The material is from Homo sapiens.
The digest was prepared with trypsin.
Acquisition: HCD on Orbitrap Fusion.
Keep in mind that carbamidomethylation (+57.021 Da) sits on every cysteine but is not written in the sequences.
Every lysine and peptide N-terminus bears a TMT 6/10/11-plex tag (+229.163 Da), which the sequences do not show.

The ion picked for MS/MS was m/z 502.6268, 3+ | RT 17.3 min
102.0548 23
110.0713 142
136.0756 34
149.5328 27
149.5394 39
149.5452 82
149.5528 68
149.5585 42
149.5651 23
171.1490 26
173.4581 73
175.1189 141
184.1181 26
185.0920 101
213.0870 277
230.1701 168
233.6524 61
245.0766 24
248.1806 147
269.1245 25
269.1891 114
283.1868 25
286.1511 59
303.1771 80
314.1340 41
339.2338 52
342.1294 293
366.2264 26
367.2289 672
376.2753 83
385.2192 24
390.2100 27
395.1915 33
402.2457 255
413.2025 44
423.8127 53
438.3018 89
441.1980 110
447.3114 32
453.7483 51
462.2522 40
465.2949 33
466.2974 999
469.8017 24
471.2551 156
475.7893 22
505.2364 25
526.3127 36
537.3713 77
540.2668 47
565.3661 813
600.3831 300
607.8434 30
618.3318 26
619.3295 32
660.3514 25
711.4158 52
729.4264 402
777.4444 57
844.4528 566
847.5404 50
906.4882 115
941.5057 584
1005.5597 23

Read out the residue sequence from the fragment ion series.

The uncharged mass of the precursor at m/z 502.6268 (3+) is 1504.859 Da.

Starting from water plus a proton (19.018), the y series reads from the C-terminus:
y1 175.1189: +156.1011 = R
y2 303.1771: +128.0582 = Q
y3 402.2457: +99.0686 = V
y5 600.3831: +198.1374 = a mass that would fit V + V
y6 729.4264: +129.0433 = E
y7 844.4528: +115.0264 = a mass that would fit D
y8 941.5057: +97.0529 = P
The last y ion falls 564.36 short of MH+, which corresponds to a gap of unknown composition

With a proton (1.007) as the starting point, the b ladder from the N-terminus reads:
b1 367.2289: +366.2216 = H with the terminal +229.16
b2 466.2974: +99.0685 = V
b3 565.3661: +99.0687 = V
b5 777.4444: +212.0783 = a mass that would fit D + P
b6 906.4882: +129.0438 = E
b7 1005.5597: +99.0715 = V

Across the two ladders, b 1005.5597 to the complement of y 402.2457: 99.07 = V

Together the steps give HVVP<115.0264>EVVVQR, with each open stretch written as its mass.

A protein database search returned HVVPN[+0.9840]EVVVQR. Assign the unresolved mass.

115.0264 Da is N[+0.9840], whose residues add up to 115.027.
Total: 1504.856 Da calculated, 1504.859 Da from the precursor.

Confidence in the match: high
Assigned peaks: imm E 102.0548, imm H 110.0713, y1+ 175.1189, b1++ 184.1181, int PN[+0.9840]-CO 185.0920, int PN[+0.9840] 213.0870, intact tag 230.1701, b2++ 233.6524, int N[+0.9840]E 245.0766, b3++ 283.1868, y2-NH3+ 286.1511, y2+ 303.1771, a1+ 339.2338, int PN[+0.9840]E 342.1294, b1+ 367.2289, y3-NH3+ 385.2192, y3+ 402.2457, a2+ 438.3018, int VPN[+0.9840]E 441.1980, b6++ 453.7483, y8-H2O++ 462.2522, b2+ 466.2974, y8++ 471.2551, a3+ 537.3713, int PN[+0.9840]EVV 540.2668, b3+ 565.3661, y5+ 600.3831, y6-H2O+ 711.4158, y6+ 729.4264, b5+ 777.4444, y7+ 844.4528, b6+ 906.4882, y8+ 941.5057, b7+ 1005.5597